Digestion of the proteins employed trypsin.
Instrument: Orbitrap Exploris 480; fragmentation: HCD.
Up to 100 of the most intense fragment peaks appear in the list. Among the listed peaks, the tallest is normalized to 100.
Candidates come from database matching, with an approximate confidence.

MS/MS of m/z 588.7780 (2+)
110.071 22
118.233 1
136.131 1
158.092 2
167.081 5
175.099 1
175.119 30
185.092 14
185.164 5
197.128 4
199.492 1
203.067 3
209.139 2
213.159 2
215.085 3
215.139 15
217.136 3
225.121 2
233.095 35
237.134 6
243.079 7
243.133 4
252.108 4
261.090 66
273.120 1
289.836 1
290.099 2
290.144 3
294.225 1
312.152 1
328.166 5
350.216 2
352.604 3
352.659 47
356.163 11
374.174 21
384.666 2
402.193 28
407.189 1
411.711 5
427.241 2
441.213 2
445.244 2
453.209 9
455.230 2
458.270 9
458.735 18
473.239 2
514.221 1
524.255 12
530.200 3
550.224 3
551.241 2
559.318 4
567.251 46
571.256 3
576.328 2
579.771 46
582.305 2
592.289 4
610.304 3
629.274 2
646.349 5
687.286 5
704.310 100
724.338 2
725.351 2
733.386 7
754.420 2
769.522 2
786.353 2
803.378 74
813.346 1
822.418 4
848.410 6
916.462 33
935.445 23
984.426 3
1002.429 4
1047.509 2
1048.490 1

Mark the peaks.
mz,ion
175.119,y1 +R
290.144,y2 +D
453.209,y3 +Y
567.251,y4 +N
704.310,y5 +H
352.659,y5++
803.378,y6 +V
402.193,y6++
916.462,y7 +I
458.735,y7++
1047.509,y8 +M
524.255,y8++
261.090,b2 +EM
374.174,b3 +I
473.239,b4 +V
610.304,b5 +H
724.338,b6 +N
1002.429,b8 +YD
158.092,y1-NH3
273.120,y2-NH3
550.224,y4-NH3
687.286,y5-NH3
786.353,y6-NH3
243.079,b2-H2O
356.163,b3-H2O
455.230,b4-H2O
592.289,b5-H2O
984.426,b8-H2O
233.095,a2
445.244,a4
582.305,a5
579.771,p-H2O++
185.164,internal-IV-CO
209.139,internal-VH-CO
213.159,internal-IV
237.134,internal-VH
252.108,internal-HN
350.216,internal-IVH
530.200,internal-HNYD
110.071,immonium H

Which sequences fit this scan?
EMIVHNYDR
Reliability: very strong, 99%
Close rivals: none found
Looks chimeric with: EISDSSTPVSR, 2+, precursor 589.29. Ions: b2 243.133, y4 458.270, y5 559.318, y6 646.349, y7 733.386, y8 848.410, y9 935.445